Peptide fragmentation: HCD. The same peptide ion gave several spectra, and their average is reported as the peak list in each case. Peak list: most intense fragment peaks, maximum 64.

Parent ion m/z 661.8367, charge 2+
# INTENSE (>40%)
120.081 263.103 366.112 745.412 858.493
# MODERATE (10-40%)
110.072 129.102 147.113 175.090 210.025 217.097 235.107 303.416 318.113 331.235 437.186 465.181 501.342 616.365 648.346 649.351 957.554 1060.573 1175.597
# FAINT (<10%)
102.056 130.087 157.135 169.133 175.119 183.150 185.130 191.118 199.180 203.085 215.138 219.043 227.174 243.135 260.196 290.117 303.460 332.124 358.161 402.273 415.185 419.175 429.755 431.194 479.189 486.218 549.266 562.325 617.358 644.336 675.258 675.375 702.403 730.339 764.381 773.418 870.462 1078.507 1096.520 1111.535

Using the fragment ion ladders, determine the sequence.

The precursor ion at m/z 661.8367 carries charge 2+, so its neutral mass is 1321.659 Da.

y ladder (C-terminus first), start = water + proton (19.018):
y1 147.113: +128.095 = K
y2 260.196: +113.083 = L/I
y3 331.235: +71.039 = A
y4 402.273: +71.038 = A
y5 501.342: +99.069 = V
y6 616.365: +115.023 = D
y7 745.412: +129.047 = E
y8 858.493: +113.081 = L/I
y9 957.554: +99.061 = V
y10 1060.573: +103.019 = C
y11 1175.597: +115.024 = D
Difference between MH+ and the last y ion: 147.07 = F

b series from the N-terminal end, starting value H+ (1.007):
b2 263.103: +262.096 = a gap (could be D + F, or M + M, in either order)
b3 366.112: +103.009 = C
b4 465.181: +99.069 = V

Record: peptide FDCVLEDVAAIK, matched; mass 1321.659 Da, calculated. The steps do not tell L from I, so the letters chosen there are not shown by the ladders.

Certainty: confident, 99%
Fragment matches:
147.113  y1+ +K
260.196  y2+ +I
331.235  y3+ +A
402.273  y4+ +A
501.342  y5+ +V
616.365  y6+ +D
745.412  y7+ +E
858.493  y8+ +L
429.755  y8++
957.554  y9+ +V
1060.573  y10+ +C
1175.597  y11+ +D
263.103  b2+ +FD
366.112  b3+ +C
465.181  b4+ +V
129.102  y1-H2O+
130.087  y1-NH3+
235.107  a2+
437.186  a4+
157.135  AI-CO internal
175.090  CV-CO internal
185.130  AI internal
203.085  CV internal
215.138  LE-CO internal
219.043  DC internal
243.135  LE internal
318.113  DCV internal
358.161  LED internal
415.185  EDVA internal
431.194  DCVL internal
102.056  Imm-E
120.081  Imm-F
617.358  y6+ iso1